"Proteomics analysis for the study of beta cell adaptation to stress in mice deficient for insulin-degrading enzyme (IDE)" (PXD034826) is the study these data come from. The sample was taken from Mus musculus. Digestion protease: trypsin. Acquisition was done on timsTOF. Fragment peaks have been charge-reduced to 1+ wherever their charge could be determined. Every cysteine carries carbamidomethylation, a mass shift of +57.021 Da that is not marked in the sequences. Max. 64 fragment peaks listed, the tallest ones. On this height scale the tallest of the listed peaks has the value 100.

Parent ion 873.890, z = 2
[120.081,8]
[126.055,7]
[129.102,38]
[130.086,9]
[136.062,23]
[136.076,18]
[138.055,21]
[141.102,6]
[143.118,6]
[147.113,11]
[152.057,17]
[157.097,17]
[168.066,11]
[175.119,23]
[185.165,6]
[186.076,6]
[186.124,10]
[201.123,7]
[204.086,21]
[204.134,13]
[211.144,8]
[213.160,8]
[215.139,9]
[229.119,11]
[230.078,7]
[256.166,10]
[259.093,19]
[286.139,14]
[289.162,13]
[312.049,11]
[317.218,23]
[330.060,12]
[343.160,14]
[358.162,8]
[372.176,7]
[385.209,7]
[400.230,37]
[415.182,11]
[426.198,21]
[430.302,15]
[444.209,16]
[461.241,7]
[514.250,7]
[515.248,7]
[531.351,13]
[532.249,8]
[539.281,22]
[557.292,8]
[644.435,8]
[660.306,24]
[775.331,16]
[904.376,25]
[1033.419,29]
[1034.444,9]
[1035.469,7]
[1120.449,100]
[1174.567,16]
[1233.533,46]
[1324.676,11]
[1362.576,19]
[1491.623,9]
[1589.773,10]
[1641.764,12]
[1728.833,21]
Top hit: VGVEELSEEDQNENR
Assignment confidence: 0.99
Molecular formula: C69H111N21O32; Calculated mass: 1745.7704 Da; Share of listed intensity explained: 43%; Bonds covered: 12 of 14; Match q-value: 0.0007; From protein: Sodium/hydrogen exchanger 7 (Slc9a7, Q8BLV3); Neutral mass: 1745.765 Da
Explained peaks:
[120.081,8] "?"
[126.055,7] "?"
[129.102,38] "a2"
[130.086,9] "?"
[136.062,23] "?"
[136.076,18] "?"
[138.055,21] "?"
[141.102,6] "?"
[143.118,6] "?"
[147.113,11] "?"
[152.057,17] "?"
[157.097,17] "b2"
[168.066,11] "?"
[175.119,23] "y1"
[185.165,6] "?"
[186.076,6] "?"
[186.124,10] "?"
[201.123,7] "?"
[204.086,21] "?"
[204.134,13] "?"
[211.144,8] "?"
[213.160,8] "?"
[215.139,9] "?"
[229.119,11] "?"
[230.078,7] "?"
[256.166,10] "b3"
[259.093,19] "?"
[286.139,14] "int GVE"
[289.162,13] "y2"
[312.049,11] "?"
[317.218,23] "?"
[330.060,12] "?"
[343.160,14] "?"
[358.162,8] "int VEE"
[372.176,7] "int EEL"
[385.209,7] "b4"
[400.230,37] "?"
[415.182,11] "int GVEE"
[426.198,21] "?"
[430.302,15] "?"
[444.209,16] "?"
[461.241,7] "?"
[514.250,7] "b5"
[515.248,7] "?"
[531.351,13] "?"
[532.249,8] "y4"
[539.281,22] "?"
[557.292,8] "?"
[644.435,8] "?"
[660.306,24] "y5"
[775.331,16] "y6"
[904.376,25] "y7"
[1033.419,29] "y8"
[1034.444,9] "?"
[1035.469,7] "?"
[1120.449,100] "y9"
[1174.567,16] "?"
[1233.533,46] "y10"
[1324.676,11] "?"
[1362.576,19] "y11"
[1491.623,9] "y12"
[1589.773,10] "?"
[1641.764,12] "?"
[1728.833,21] "?"